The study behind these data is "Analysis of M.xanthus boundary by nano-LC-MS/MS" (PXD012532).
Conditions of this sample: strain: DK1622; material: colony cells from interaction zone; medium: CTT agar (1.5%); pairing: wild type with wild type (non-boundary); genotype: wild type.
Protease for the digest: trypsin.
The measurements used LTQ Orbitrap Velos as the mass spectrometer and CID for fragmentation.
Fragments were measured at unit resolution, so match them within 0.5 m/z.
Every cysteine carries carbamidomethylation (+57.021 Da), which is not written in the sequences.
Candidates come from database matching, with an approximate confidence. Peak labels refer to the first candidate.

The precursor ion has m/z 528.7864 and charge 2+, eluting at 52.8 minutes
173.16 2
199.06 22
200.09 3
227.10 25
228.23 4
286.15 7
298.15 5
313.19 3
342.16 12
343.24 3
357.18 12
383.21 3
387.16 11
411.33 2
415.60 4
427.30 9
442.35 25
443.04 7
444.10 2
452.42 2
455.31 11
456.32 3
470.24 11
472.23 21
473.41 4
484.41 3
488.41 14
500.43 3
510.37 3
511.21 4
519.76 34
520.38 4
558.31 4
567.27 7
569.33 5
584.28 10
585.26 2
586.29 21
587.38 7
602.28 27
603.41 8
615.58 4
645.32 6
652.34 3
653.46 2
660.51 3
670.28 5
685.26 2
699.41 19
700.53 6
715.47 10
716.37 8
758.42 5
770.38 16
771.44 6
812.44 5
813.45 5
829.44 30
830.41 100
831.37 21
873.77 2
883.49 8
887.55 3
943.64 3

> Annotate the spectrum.
- 199.06: a2
- 227.10: b2
- 342.16: b3
- 387.16: y3
- 427.30: a4
- 455.31: b4
- 456.32: b4 isotope
- 470.24: y4-18
- 472.23: y8^2
- 488.41: y4
- 519.76: p-18^2
- 569.33: b5
- 584.28: y5-18
- 602.28: y5
- 603.41: y5 isotope
- 652.34: b6-18
- 670.28: b6
- 715.47: y6
- 812.44: y7-18
- 813.45: y7-17
- 830.41: y7
- 831.37: y7 isotope

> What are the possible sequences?
IIDINTPDR - 0.99